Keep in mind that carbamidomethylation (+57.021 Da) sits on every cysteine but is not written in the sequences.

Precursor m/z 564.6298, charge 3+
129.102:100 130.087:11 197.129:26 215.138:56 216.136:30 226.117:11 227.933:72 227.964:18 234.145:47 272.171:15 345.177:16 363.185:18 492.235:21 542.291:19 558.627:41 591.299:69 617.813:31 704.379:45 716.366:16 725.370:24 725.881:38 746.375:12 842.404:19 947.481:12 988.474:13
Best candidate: ELSKTGEDKLVEESK
Chance of being right: 99%
Modifications: none
Formula: C71H122N18O29
Calculated monoisotopic mass: 1690.8625 Da
Bonds covered: 7 of 14
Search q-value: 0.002
Precursor neutral mass: 1690.868 Da
Fragment matches:
234.15,y2
363.19,y3
492.24,y4
591.30,y5
704.38,y6
617.81,y11++
725.37,y13++
129.10,y1-H2O
130.09,y1-NH3
216.14,y2-H2O
345.18,y3-H2O
716.37,y13-H2O++
542.29,b5-NH3
842.40,b8-H2O
215.14,a2
558.63,precursor-H2O+++

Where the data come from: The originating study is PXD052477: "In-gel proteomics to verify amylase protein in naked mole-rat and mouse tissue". Species listed for the study: Mus musculus and Heterocephalus glaber. Experimental condition: extract: in-gel tryptic digest. Protease used: trypsin. Run on Orbitrap Exploris 480, fragmented with HCD.